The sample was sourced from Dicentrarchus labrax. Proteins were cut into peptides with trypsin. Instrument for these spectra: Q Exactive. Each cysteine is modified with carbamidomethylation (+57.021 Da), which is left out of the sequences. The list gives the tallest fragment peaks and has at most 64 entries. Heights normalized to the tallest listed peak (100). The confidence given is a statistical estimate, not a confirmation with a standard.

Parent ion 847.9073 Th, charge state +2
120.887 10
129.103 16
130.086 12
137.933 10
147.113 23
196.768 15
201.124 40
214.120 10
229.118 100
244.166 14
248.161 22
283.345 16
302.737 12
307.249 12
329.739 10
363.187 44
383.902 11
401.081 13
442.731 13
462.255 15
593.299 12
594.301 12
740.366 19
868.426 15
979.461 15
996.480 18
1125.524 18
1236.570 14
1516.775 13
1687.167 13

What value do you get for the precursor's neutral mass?
1693.800 Da, from (m/z − 1.00728) × 2.

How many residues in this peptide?
Residue count: 14.

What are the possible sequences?
VEVNQEQQFMVDTK - 0.99

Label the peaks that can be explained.
147.113 y1, 248.161 y2, 363.187 y3, 462.255 y4, 593.299 y5, 740.366 y6, 868.426 y7, 996.480 y8, 1125.524 y9, 229.118 b2, 129.103 y1-18, 130.086 y1-17, 979.461 y8-17, 1236.570 y10-17, 201.124 a2, 214.120 int(VN)

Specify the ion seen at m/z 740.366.
The peak at m/z 740.366 comes from y6, that is, the last 6 residues (FMVDTK), charge 1+.

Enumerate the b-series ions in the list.
b2.